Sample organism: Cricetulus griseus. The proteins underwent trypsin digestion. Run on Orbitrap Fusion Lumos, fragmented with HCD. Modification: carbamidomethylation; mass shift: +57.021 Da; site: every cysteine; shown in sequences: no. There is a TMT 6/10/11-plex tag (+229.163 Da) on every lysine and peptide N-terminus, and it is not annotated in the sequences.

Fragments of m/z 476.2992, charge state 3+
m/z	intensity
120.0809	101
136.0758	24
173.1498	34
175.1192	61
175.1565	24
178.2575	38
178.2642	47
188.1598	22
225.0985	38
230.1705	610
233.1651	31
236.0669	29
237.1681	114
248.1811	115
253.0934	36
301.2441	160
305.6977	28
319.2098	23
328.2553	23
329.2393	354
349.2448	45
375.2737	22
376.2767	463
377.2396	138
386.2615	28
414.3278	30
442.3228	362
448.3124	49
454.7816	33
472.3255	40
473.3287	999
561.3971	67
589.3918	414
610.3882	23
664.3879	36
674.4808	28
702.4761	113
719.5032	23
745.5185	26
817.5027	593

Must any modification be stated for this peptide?
None.

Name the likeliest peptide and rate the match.
VLFLDHPK
Chance of being right: 99%

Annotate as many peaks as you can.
[(120.0809, "Imm-F"), (225.0985, "internal-DH-CO"), (230.1705, "cleaved tag"), (237.1681, "y_2^2"), (253.0934, "internal-DH"), (301.2441, "a_1"), (305.6977, "y_3^2"), (329.2393, "b_1"), (376.2767, "y_1"), (414.3278, "a_2"), (442.3228, "b_2"), (473.3287, "y_2"), (561.3971, "a_3"), (589.3918, "b_3"), (610.3882, "y_3"), (674.4808, "a_4"), (702.4761, "b_4"), (817.5027, "b_5")]

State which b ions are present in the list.
b1, b2, b3, b4 and b5.

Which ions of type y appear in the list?
y1, y2 and y3.

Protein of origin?
RNA exonuclease 4 (A0A8C2LZG7), residues 338 to 345; it is shared, with other genes numbering 2.